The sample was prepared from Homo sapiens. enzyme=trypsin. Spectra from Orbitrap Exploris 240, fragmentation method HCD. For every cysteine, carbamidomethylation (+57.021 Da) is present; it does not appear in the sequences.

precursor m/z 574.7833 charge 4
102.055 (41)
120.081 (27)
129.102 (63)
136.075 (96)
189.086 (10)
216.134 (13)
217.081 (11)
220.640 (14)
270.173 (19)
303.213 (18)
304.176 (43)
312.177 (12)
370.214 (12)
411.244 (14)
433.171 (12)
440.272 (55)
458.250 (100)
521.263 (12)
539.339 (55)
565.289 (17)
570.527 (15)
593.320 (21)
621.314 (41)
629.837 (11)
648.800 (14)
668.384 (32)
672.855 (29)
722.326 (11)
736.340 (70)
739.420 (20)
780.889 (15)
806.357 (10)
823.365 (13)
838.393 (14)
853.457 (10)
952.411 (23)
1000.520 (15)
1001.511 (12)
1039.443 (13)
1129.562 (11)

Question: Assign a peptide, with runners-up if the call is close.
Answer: {"RFPGYDSESKEFNAEVHRK": 0.99}

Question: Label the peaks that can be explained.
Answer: 102.055 -> imm E, 120.081 -> imm F, 129.102 -> y1-H2O, 136.075 -> imm Y, 189.086 -> int. SE-CO, 216.134 -> int. SK, 217.081 -> int. SE, 220.640 -> y3++, 270.173 -> y4++, 303.213 -> y2, 304.176 -> b2, 370.214 -> y6++, 433.171 -> int. PGYD, 440.272 -> y3, 458.250 -> b4, 539.339 -> y4, 565.289 -> y9++, 570.527 -> prec-NH3++++, 593.320 -> a5, 621.314 -> b5, 648.800 -> b11++, 668.384 -> y5, 672.855 -> y11++, 722.326 -> b12++, 736.340 -> b6, 739.420 -> y6, 780.889 -> y13++, 823.365 -> b7, 838.393 -> y14++, 853.457 -> y7, 952.411 -> b8, 1000.520 -> y8, 1039.443 -> b9, 1129.562 -> y9